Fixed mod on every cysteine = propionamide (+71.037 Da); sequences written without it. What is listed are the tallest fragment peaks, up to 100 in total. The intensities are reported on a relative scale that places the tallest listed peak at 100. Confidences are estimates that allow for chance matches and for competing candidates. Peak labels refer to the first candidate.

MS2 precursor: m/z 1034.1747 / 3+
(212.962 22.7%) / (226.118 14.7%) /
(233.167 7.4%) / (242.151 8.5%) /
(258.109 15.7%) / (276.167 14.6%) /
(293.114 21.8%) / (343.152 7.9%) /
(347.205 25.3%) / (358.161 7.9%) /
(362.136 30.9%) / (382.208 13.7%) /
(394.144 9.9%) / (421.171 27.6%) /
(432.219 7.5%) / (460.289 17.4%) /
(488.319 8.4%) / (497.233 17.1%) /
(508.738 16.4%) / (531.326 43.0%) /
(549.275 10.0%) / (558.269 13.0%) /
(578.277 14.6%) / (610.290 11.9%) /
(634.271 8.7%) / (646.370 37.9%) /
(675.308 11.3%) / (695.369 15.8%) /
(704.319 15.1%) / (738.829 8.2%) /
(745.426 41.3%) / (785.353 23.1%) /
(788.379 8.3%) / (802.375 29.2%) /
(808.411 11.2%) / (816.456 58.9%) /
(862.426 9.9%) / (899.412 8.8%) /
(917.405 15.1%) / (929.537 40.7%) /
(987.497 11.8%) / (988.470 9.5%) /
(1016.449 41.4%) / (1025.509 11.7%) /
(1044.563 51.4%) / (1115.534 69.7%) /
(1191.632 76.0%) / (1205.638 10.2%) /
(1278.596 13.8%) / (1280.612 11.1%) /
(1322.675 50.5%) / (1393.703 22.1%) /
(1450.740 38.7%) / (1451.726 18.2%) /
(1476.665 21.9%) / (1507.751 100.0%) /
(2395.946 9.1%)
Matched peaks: [(276.167, "y2 +TR"), (347.205, "y3 +A"), (460.289, "y4 +L"), (531.326, "y5 +A"), (745.426, "y7 +VD"), (816.456, "y8 +A"), (929.537, "y9 +L"), (1044.563, "y10 +D"), (1191.632, "y11 +F"), (1322.675, "y12 +M"), (1393.703, "y13 +A"), (1450.740, "y14 +G"), (1507.751, "y15 +G"), (258.109, "b2 +QE"), (421.171, "b3 +Y"), (802.375, "b7"), (917.405, "b8 +D"), (1016.449, "b9 +V"), (1115.534, "b10 +V"), (1278.596, "b11 +Y"), (785.353, "b7-NH3"), (1476.665, "b13-H2O"), (988.470, "a9"), (226.118, "int PQ"), (293.114, "int EY"), (382.208, "int PQGV"), (394.144, "int MFD"), (497.233, "int PQGVD")]
Sequence: QEYPQGVDVVYESVGGAMFDLAVDALATR
Match probability: 0.90
Mods: none
Matched intensity: 71%
Bond coverage: 20 of 28
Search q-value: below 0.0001
Organism: Bos taurus
Neutral mass: 3099.502 Da

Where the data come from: The sample originates from Bos taurus. Conditions of this sample: strain: German Holstein; material: kidney cortex and medulla; medium: total mixed ration, 15% crude protein. Protease for the digest: trypsin. Data acquired on Q Exactive HF.